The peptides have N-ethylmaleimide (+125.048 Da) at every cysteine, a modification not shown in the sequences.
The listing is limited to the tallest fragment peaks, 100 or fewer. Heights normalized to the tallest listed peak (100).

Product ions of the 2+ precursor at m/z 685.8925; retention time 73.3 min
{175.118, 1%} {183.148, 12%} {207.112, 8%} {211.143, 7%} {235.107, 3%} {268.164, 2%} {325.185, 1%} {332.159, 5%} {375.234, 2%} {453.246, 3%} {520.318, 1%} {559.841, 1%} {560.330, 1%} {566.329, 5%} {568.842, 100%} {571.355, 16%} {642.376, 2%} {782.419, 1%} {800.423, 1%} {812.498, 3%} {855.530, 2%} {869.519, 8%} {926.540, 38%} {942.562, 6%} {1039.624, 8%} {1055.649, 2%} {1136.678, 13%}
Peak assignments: 175.12 y1, 375.23 y3, 571.36 y5, 812.50 y7, 869.52 y8, 926.54 y9, 1039.62 y10, 520.32 y10^2, 1136.68 y11, 568.84 y11^2, 642.38 y12^2, 235.11 b2, 332.16 b3, 800.42 b8, 559.84 y11-18^2, 560.33 y11-17^2, 782.42 b8-18, 207.11 a2, 183.15 int PI-28, 211.14 int PI, 268.16 int PIG, 325.19 int PIGG, 453.25 int PIGGQ, 566.33 int PIGGQI
Top hit: SFPIGGQIPVSIR (0.99)
Chemical formula: C63H103N17O17; Explained intensity: 96%; Backbone bonds with an ion: 9 of 12; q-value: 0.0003; Order not fixed by the main ion series: Q7-I8, P9-V10, S11-I12

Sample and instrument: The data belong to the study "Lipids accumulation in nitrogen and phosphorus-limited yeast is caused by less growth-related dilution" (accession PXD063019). Organisms in this study: Yarrowia lipolytica and Rhodotorula toruloides. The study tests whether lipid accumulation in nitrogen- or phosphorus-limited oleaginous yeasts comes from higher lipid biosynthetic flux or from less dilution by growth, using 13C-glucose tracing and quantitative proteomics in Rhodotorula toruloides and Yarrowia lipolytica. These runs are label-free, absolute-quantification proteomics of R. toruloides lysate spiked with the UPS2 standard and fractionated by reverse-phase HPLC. Sample details: strain: IFO0880; material: cells; method: label-free data-dependent acquisition, Orbitrap Fusion Lumos. Proteins were proteolysed with trypsin. The data were collected using HCD fragmentation.